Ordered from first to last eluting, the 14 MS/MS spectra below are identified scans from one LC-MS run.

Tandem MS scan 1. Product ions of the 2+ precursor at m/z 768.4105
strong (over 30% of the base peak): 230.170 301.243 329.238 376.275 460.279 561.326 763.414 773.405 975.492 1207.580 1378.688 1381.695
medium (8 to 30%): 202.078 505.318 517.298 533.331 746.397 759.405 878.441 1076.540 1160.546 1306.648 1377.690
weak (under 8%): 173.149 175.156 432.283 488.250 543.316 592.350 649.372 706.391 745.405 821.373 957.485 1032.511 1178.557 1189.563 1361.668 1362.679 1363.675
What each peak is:
y1 +K[TMT6plex]: 376.275
y2 +E: 505.318
y3 +S: 592.350
y4 +G: 649.372
y5 +G: 706.391
y6 +G: 763.414
y7 +D: 878.441
y8 +P: 975.492
y8++: 488.250
y9 +T: 1076.540
y10 +M: 1207.580
b1 +[TMT6plex]-V: 329.238
b2 +M: 460.279
b3 +T: 561.326
b5 +PD: 773.405
b10: 1160.546
y6-H2O: 745.405
y8-H2O: 957.485
y10-H2O: 1189.563
b3-H2O: 543.316
a1: 301.243
a2: 432.283
a3: 533.331
p-H2O++: 759.405
intact tag: 230.170
Candidates:
1. [TMT6plex]-VMTPDGGGSEK[TMT6plex] (prob. 99%)
PTMs: a TMT 6/10/11-plex tag on the N-terminus and a TMT 6/10/11-plex tag on K11 | Molecular formula: C59[13C]8H112N14[15N]2O22S | Precursor mass error: -0.2 ppm

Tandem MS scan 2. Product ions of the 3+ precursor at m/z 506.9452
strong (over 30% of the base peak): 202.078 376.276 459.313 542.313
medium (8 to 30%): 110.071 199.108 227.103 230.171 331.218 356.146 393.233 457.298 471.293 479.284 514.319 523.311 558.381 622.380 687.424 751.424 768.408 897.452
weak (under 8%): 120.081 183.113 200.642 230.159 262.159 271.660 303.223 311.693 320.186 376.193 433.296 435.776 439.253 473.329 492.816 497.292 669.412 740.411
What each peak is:
y1 +K[TMT6plex]: 376.276
y2 +M[Oxidation]: 523.311
y2++: 262.159
y3 +V: 622.380
y3++: 311.693
y4 +E: 751.424
b1 +[TMT6plex]-T: 331.218
b3 +PN: 542.313
b5 +PE: 768.408
b6 +E: 897.452
y2-CH4SO: 459.313
y2-CH4SO++: 230.159
y3-CH4SO: 558.381
y4-CH4SO: 687.424
a1: 303.223
a3: 514.319
a5: 740.411
PE-CO internal: 199.108
PE internal: 227.103
PEE internal: 356.146
intact tag: 230.171
Candidates:
1. [TMT6plex]-TPNPEEVM[Oxidation]K[TMT6plex] (prob. 99%)
PTMs: a TMT 6/10/11-plex tag on the N-terminus, oxidation on M8 and a TMT 6/10/11-plex tag on K9 | Molecular formula: C60[13C]8H113N13[15N]2O21S | Precursor mass error: -1.8 ppm

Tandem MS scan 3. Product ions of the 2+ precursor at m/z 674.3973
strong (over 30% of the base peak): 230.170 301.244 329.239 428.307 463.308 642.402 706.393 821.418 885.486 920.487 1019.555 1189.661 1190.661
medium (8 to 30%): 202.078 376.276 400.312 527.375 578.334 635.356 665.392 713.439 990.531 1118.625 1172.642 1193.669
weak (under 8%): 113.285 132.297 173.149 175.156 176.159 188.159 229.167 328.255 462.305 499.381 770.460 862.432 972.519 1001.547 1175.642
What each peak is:
y1 +K[TMT6plex]: 376.276
y2 +S: 463.308
y3 +D: 578.334
y4 +G: 635.356
y5 +A: 706.393
y6 +D: 821.418
y7 +V: 920.487
y8 +V: 1019.555
b1 +[TMT6plex]-V: 329.239
b2 +V: 428.307
b3 +V: 527.375
b4 +D: 642.402
b5 +A: 713.439
b6 +G: 770.460
b7 +D: 885.486
b8 +S: 972.519
y8-H2O: 1001.547
a1: 301.244
a2: 400.312
a3: 499.381
p-H2O++: 665.392
intact tag: 230.170
Candidates:
1. [TMT6plex]-VVVDAGDSK[TMT6plex] (prob. 99%)
PTMs: a TMT 6/10/11-plex tag on the N-terminus and a TMT 6/10/11-plex tag on K9 | Molecular formula: C53[13C]8H104N12[15N]2O19 | Precursor mass error: -0.8 ppm

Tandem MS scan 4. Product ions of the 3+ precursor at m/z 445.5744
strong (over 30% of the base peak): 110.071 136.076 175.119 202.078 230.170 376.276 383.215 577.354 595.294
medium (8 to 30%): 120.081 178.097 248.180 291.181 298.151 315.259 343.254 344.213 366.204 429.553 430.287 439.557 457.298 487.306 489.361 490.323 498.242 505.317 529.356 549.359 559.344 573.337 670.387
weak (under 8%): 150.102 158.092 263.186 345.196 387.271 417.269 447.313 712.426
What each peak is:
y1 +R: 175.119
y3 +AH: 383.215
y4 +D: 498.242
y5 +P: 595.294
y5++: 298.151
b1 +[TMT6plex]-L: 343.254
b2 +F: 490.323
b3 +S: 577.354
y1-NH3: 158.092
b3-H2O: 559.344
a1: 315.259
a3: 549.359
imm(H): 110.071
imm(F): 120.081
imm(Y): 136.076
intact tag: 230.170
Candidates:
1. [TMT6plex]-LFSYPDAHR (prob. 99%)
PTMs: a TMT 6/10/11-plex tag on the N-terminus | Molecular formula: C59[13C]4H92N15[15N]O16 | Precursor mass error: +2.4 ppm

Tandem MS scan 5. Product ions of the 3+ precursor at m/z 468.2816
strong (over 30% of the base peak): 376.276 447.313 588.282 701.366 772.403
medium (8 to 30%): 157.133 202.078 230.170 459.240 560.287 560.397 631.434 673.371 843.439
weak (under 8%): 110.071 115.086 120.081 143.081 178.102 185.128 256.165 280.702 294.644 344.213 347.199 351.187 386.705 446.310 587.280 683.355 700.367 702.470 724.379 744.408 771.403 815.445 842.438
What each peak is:
y1 +K[TMT6plex]: 376.276
y2 +A: 447.313
y3 +I: 560.397
y3++: 280.702
y4 +A: 631.434
y5 +A: 702.470
b1 +[TMT6plex]-N: 344.213
b2 +D: 459.240
b3 +E: 588.282
b4 +I: 701.366
b5 +A: 772.403
b6 +A: 843.439
b4-H2O: 683.355
a3: 560.287
a4: 673.371
a5: 744.408
a6: 815.445
AA-CO internal: 115.086
AA internal: 143.081
IA-CO internal: 157.133
IA internal: 185.128
IAA internal: 256.165
intact tag: 230.170
Candidates:
1. [TMT6plex]-NDEIAAIAK[TMT6plex] (prob. 99%)
PTMs: a TMT 6/10/11-plex tag on the N-terminus and a TMT 6/10/11-plex tag on K9 | Molecular formula: C56[13C]8H109N13[15N]2O19 | Precursor mass error: -0.3 ppm

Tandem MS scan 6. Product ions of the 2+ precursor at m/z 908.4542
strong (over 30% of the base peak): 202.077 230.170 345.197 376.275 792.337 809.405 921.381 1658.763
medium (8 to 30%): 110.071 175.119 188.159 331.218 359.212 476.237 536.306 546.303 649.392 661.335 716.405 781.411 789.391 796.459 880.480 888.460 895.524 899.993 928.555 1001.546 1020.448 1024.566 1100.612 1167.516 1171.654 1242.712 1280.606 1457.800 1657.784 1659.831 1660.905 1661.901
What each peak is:
y1 +K[TMT6plex]: 376.275
y2 +C[Carbamidomethyl]: 536.306
y3 +L: 649.392
y4 +F: 796.459
y5 +V: 895.524
y6 +E: 1024.566
b1 +[TMT6plex]-D: 345.197
b2 +M: 476.237
b5 +SND: 792.337
b6 +E: 921.381
b7 +V: 1020.448
b8 +F: 1167.516
b9 +L: 1280.606
intact tag: 230.170
Candidates:
1. [TMT6plex]-DMSNDEVFLC[Carbamidomethyl]K[TMT6plex] (prob. 99%)
PTMs: a TMT 6/10/11-plex tag on the N-terminus, carbamidomethylation on C10 and a TMT 6/10/11-plex tag on K11 | Molecular formula: C72[13C]8H128N16[15N]2O25S2 | Precursor mass error: -0.6 ppm

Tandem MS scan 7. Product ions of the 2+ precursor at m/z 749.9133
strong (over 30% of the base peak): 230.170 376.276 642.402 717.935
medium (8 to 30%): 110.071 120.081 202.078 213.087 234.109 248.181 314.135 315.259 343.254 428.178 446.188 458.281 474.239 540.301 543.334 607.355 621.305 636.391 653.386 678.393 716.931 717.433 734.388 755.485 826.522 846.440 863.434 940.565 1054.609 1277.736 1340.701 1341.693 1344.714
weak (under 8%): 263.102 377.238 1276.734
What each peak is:
y1 +K[TMT6plex]: 376.276
y3 +PY: 636.391
b2 +[TMT6plex]-ED: 474.239
b3 +F: 621.305
b4 +L: 734.388
b5 +E: 863.434
imm(F): 120.081
intact tag: 230.170
Candidates:
1. [TMT6plex]-EDFLEPYK[TMT6plex] (prob. 98%)
PTMs: a TMT 6/10/11-plex tag on the N-terminus and a TMT 6/10/11-plex tag on K8 | Molecular formula: C65[13C]8H109N11[15N]2O20 | Precursor mass error: -0.0 ppm | Protein: histidine kinase (EG352_05675, A0AAD1DUP2)

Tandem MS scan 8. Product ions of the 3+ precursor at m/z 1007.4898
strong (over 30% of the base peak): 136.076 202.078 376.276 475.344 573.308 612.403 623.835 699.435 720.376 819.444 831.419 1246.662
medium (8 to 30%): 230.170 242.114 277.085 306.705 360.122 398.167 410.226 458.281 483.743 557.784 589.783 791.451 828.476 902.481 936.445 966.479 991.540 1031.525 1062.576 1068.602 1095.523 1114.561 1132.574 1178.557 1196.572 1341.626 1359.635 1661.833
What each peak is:
y1 +K[TMT6plex]: 376.276
y2 +V: 475.344
y3 +H: 612.403
y3++: 306.705
y4 +S: 699.435
y5 +E: 828.476
y6 +Y: 991.540
y7 +A: 1062.576
y9 +PS: 1246.662
y9++: 623.835
y14: 1661.833
y14++: 831.419
b2 +[TMT6plex]-LD: 458.281
b3 +D: 573.308
b4 +F: 720.376
b5 +V: 819.444
b6 +M[Oxidation]: 966.479
b7 +E: 1095.523
b8 +T: 1196.572
b9 +Y: 1359.635
y8-NH3: 1132.574
b6-CH4SO: 902.481
b7-CH4SO: 1031.525
b8-H2O: 1178.557
b9-H2O: 1341.626
a5: 791.451
PGS internal: 242.114
M[Oxidation]E internal: 277.085
imm(Y): 136.076
intact tag: 230.170
Candidates:
1. [TMT6plex]-LDDFVM[Oxidation]ETYPGSSSPSAYESHVK[TMT6plex] (prob. 99%)
PTMs: a TMT 6/10/11-plex tag on the N-terminus, oxidation on M6 and a TMT 6/10/11-plex tag on K23 | Molecular formula: C128[13C]8H204N28[15N]2O45S | Precursor mass error: -1.7 ppm

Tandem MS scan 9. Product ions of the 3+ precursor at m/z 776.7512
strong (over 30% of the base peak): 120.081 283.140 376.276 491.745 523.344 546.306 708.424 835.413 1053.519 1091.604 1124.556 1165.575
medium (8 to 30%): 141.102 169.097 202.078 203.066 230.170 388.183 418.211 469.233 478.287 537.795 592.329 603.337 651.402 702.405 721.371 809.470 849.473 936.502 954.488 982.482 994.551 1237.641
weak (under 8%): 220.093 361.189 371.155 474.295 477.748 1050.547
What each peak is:
y1 +K[TMT6plex]: 376.276
y2 +F: 523.344
y3 +Q: 651.402
y4 +G: 708.424
y5 +T: 809.470
y7 +GQ: 994.551
y8 +P: 1091.604
y8++: 546.306
b2 +[TMT6plex]-TF: 478.287
b3 +N: 592.329
b4 +E: 721.371
b5 +N: 835.413
b6 +F: 982.482
b7 +A: 1053.519
b8 +A: 1124.556
b9 +I: 1237.641
y8-NH3++: 537.795
a6: 954.488
PGQ internal: 283.140
imm(F): 120.081
intact tag: 230.170
Candidates:
1. [TMT6plex]-TFNENFAAIPGQTGQFK[TMT6plex] (prob. 99%)
PTMs: a TMT 6/10/11-plex tag on the N-terminus and a TMT 6/10/11-plex tag on K17 | Molecular formula: C101[13C]8H164N24[15N]2O30 | Precursor mass error: +0.1 ppm | Protein: DUF5074 domain-containing protein (EU348_12560, A0A411DNU2)

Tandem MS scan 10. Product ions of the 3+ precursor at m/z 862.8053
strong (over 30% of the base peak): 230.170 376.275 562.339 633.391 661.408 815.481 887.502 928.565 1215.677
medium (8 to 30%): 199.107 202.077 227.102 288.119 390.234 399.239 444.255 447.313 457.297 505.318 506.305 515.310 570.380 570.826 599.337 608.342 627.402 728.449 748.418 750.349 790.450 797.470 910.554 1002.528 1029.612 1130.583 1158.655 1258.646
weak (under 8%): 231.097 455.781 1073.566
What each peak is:
y1 +K[TMT6plex]: 376.275
y2 +E: 505.318
y3 +G: 562.339
y4 +V: 661.408
y5 +E: 790.450
y6 +P: 887.502
y6++: 444.255
y7 +D: 1002.528
y8 +A: 1073.566
y9 +G: 1130.583
y11 +GA: 1258.646
b2 +[TMT6plex]-VQ: 457.297
b3 +L: 570.380
b4 +G: 627.402
b5 +T: 728.449
b6 +S: 815.481
b7 +I: 928.565
b8 +T: 1029.612
b9 +E: 1158.655
b10 +G: 1215.677
b6-H2O: 797.470
b7-H2O: 910.554
PE-CO internal: 199.107
PE internal: 227.102
TE internal: 231.097
TEG internal: 288.119
intact tag: 230.170
Candidates:
1. [TMT6plex]-VQLGTSITEGLGAGADPEVGEK[TMT6plex] (prob. 99%)
PTMs: a TMT 6/10/11-plex tag on the N-terminus and a TMT 6/10/11-plex tag on K22 | Molecular formula: C106[13C]8H190N26[15N]2O39 | Precursor mass error: -0.5 ppm | Protein: Cell division protein FtsZ (ftsZ, A0AAD1DVK5)

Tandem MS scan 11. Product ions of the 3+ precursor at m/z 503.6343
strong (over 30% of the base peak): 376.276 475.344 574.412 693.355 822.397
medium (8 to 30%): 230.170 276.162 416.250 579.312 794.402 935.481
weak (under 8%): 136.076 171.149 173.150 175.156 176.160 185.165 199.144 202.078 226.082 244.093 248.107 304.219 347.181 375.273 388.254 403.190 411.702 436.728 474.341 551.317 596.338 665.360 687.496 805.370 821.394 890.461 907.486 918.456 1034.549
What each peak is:
y1 +K[TMT6plex]: 376.276
y2 +V: 475.344
y3 +V: 574.412
y4 +L: 687.496
b1 +[TMT6plex]-W: 416.250
b2 +Y: 579.312
b3 +N: 693.355
b4 +E: 822.397
b5 +L: 935.481
b6 +V: 1034.549
b4-NH3: 805.370
b5-NH3: 918.456
a1: 388.254
a2: 551.317
a3: 665.360
a4: 794.402
a5: 907.486
VV-CO internal: 171.149
VV internal: 199.144
NE-H2O internal: 226.082
NE internal: 244.093
imm(Y): 136.076
intact tag: 230.170
Candidates:
1. [TMT6plex]-WYNELVVK[TMT6plex] (prob. 99%)
PTMs: a TMT 6/10/11-plex tag on the N-terminus and a TMT 6/10/11-plex tag on K8 | Molecular formula: C67[13C]8H115N13[15N]2O17 | Precursor mass error: +0.4 ppm

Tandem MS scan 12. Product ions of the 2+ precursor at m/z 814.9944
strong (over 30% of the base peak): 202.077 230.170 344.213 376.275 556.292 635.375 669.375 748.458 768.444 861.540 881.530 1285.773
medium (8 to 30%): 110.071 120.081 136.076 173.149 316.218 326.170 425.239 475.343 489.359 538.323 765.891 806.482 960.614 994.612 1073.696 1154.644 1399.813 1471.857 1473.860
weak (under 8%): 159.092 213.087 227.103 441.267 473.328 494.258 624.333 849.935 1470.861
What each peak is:
y1 +K[TMT6plex]: 376.275
y2 +V: 475.343
y3 +C[Carbamidomethyl]: 635.375
y4 +I: 748.458
y5 +L: 861.540
y6 +V: 960.614
y7 +L: 1073.696
y9 +PD: 1285.773
b1 +[TMT6plex]-N: 344.213
b2 +P: 441.267
b3 +D: 556.292
b4 +L: 669.375
b5 +V: 768.444
b6 +L: 881.530
b7 +I: 994.612
b8 +C[Carbamidomethyl]: 1154.644
a1: 316.218
p-NH3++: 806.482
PD internal: 213.087
PDL internal: 326.170
PDLV internal: 425.239
PDLVL internal: 538.323
intact tag: 230.170
Candidates:
1. [TMT6plex]-NPDLVLIC[Carbamidomethyl]VK[TMT6plex] (prob. 99%)
PTMs: a TMT 6/10/11-plex tag on the N-terminus, carbamidomethylation on C8 and a TMT 6/10/11-plex tag on K10 | Molecular formula: C68[13C]8H131N15[15N]2O19S | Precursor mass error: +0.3 ppm | Protein: 2-dehydropantoate 2-reductase (EU348_20405, A0A411DSV1)

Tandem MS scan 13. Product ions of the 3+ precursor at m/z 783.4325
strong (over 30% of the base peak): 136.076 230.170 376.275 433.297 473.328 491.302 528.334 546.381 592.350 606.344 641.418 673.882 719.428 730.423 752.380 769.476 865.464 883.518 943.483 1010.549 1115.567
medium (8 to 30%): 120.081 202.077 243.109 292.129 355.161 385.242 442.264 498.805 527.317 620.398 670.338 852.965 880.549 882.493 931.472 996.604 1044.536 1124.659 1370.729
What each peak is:
y1 +K[TMT6plex]: 376.275
y2 +D: 491.302
y3 +T: 592.350
y4 +C[Carbamidomethyl]: 752.380
y5 +L: 865.464
b3 +[TMT6plex]-LNA: 528.334
b4 +I: 641.418
b5 +Q: 769.476
b6 +N: 883.518
b7 +I: 996.604
b9 +GA: 1124.659
b11 +MD: 1370.729
intact tag: 230.170
Candidates:
1. [TMT6plex]-LNAIQNIGAMDILC[Carbamidomethyl]TDK[TMT6plex] (prob. 99%)
PTMs: a TMT 6/10/11-plex tag on the N-terminus, carbamidomethylation on C14 and a TMT 6/10/11-plex tag on K17 | Molecular formula: C95[13C]8H176N24[15N]2O31S2 | Precursor mass error: +4.7 ppm | Protein: Magnesium-transporting ATPase, P-type 1 (mgtA, A0AAD0Z0D1)

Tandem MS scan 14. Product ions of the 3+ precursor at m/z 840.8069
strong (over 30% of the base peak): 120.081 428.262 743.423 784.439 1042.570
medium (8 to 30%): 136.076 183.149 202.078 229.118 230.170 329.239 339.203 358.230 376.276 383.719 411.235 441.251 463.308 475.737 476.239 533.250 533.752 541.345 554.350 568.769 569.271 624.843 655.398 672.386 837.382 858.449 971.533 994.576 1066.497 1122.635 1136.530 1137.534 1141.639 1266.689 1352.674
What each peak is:
y4: 428.262
y5 +I: 541.345
y6 +M: 672.386
y7 +A: 743.423
y8 +D: 858.449
y9 +I: 971.533
y10 +A: 1042.570
y11 +V: 1141.639
b1 +[TMT6plex]-Q: 358.230
b3 +PV: 554.350
b4 +T: 655.398
b5 +E: 784.439
b7 +PL: 994.576
b8 +Q: 1122.635
b10 +SG: 1266.689
y4-NH3: 411.235
ID internal: 229.118
PLQ internal: 339.203
MIPV internal: 441.251
intact tag: 230.170
Candidates:
1. [TMT6plex]-QPVTEPLQSGIVAIDAMIPVGR (prob. 99%)
PTMs: a TMT 6/10/11-plex tag on the N-terminus | Molecular formula: C109[13C]4H191N28[15N]O33S | Precursor mass error: +0.2 ppm | Protein: ATP synthase subunit alpha (atpA, A0A411DI82)

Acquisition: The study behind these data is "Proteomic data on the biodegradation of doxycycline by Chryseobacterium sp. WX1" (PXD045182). This one is from Chryseobacterium sp. P567. Conditions of this sample: strain: WX1; material: cells; time: 24 h; medium: doxycycline degradation medium. Proteins were subjected to digestion with trypsin. MS/MS on Orbitrap Exploris 480, fragmentation by HCD.